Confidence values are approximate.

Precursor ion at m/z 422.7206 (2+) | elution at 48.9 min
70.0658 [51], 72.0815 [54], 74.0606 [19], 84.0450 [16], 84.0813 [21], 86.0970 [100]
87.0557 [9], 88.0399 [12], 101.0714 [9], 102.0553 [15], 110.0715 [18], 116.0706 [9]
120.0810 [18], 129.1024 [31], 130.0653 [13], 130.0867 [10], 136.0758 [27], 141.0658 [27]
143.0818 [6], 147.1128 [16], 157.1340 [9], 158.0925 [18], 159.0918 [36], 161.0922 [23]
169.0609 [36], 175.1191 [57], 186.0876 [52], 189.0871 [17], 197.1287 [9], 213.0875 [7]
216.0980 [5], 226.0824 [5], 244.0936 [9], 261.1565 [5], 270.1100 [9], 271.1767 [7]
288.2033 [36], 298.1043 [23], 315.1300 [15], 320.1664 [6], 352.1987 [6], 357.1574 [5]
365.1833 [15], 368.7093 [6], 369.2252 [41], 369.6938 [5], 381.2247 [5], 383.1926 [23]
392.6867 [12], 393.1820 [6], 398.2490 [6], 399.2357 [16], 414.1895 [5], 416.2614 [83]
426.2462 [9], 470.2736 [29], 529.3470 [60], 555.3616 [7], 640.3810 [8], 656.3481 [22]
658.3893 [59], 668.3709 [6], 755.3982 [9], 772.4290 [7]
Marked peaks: y1 175.1191 | y3 369.2252 | y4 470.2736 | y5 656.3481 | b2 189.0871 | y1-17 158.0925 | y3-17 352.1987 | y5-17(2+) 320.1664 | b3-18 357.1574 | a1 74.0606 | a2 161.0922 | imm P 70.0658 | imm W 159.0918
Match: TSWTPPR 98%
Modified residues: none; Elemental formula: C38H57N11O11; Calculated monoisotopic mass: 843.4239 Da; Error: +3.2 ppm; Share of listed intensity explained: 25%; Cleavages seen: 4 of 6; Organism: Homo sapiens; Order not shown by the fragments: T1-S2

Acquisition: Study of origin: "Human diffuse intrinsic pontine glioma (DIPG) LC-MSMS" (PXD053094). Species: Homo sapiens. Whole-cell lysates of DIPG cells immunoprecipitated with anti-Flag affinity gel, eluates run on SDS-PAGE, Coomassie-stained bands excised, in-gel digested and analysed by LC-MS/MS on a Q Exactive HF; database search against human UniProt at 1% FDR. Conditions of this sample: material: anti-Flag immunoprecipitate from whole-cell lysate; extract: Flag affinity pull-down, SDS-PAGE gel bands. The proteins had been digested by trypsin. Instrument used: Q Exactive HF. Fragmentation used: HCD.